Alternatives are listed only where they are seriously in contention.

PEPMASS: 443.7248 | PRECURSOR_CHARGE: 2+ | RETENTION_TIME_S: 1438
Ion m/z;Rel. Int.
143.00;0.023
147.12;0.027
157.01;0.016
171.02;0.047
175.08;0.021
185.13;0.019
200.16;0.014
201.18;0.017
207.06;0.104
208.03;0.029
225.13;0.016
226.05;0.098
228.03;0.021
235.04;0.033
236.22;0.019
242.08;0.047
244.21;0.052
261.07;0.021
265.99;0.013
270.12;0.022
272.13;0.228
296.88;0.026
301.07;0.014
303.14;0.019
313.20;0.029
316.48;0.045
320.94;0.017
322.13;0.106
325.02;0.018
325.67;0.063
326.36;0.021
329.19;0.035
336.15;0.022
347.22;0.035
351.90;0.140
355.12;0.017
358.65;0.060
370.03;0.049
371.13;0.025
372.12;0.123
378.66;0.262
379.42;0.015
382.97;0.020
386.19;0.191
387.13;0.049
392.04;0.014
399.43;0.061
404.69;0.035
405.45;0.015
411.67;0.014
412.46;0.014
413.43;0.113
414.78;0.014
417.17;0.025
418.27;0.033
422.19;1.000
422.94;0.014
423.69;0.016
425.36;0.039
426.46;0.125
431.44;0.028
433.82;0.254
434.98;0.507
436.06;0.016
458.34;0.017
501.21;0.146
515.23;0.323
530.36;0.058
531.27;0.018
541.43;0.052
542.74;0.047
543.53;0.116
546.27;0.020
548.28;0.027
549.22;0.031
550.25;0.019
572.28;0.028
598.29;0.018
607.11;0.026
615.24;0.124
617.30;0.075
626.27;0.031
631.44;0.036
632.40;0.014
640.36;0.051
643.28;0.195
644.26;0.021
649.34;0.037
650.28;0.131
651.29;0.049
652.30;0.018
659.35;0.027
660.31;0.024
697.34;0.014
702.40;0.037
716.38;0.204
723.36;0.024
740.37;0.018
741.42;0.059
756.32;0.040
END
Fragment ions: 175.08 = y1 +R; 272.13 = y2 +P; 386.19 = y3 +N; 515.23 = y4 +E; 643.28 = y5 +Q; 322.13 = y5 2+; 756.32 = y6 +L; 378.66 = y6 2+; 244.21 = b2 +(carb)-SL; 372.12 = b3 +Q; 501.21 = b4 +E; 615.24 = b5 +N; 626.27 = y5-NH3; 226.05 = b2-H2O; 434.98 = precursor-H2O 2+; 387.13 = y3 13C; 644.26 = y5 13C
Plausible peptides:
- (carb)-SLQENPR | 0.90
Modifications: carbamylation on the N-terminus
Theoretical neutral mass: 885.4304 Da
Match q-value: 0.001
Protein: Uncharacterized protein (BAE27_15790, A0A1E7YXA0)
Observed mass: 885.435 Da
Residues the ladder does not order: none

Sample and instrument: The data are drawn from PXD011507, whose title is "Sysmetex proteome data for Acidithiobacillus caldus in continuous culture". The sample under study is from Acidithiobacillus caldus. Reference proteome of the acidophilic sulfur-oxidising bacterium Acidithiobacillus caldus grown axenically in continuous culture, part of a biomining project studying planktonic and biofilm cells of single and mixed acidophile cultures on chalcopyrite. Recorded for this sample: strain: DSM 8584; genome: GCF_000175575.2; setting: axenic continuous culture, 38 °C; medium: Mackintosh basal salt medium with 5 mM potassium tetrathionate, pH 2.0. The digest was prepared with trypsin. Measured on LTQ Orbitrap Elite (CID). Fragment m/z values are accurate only to about 0.5.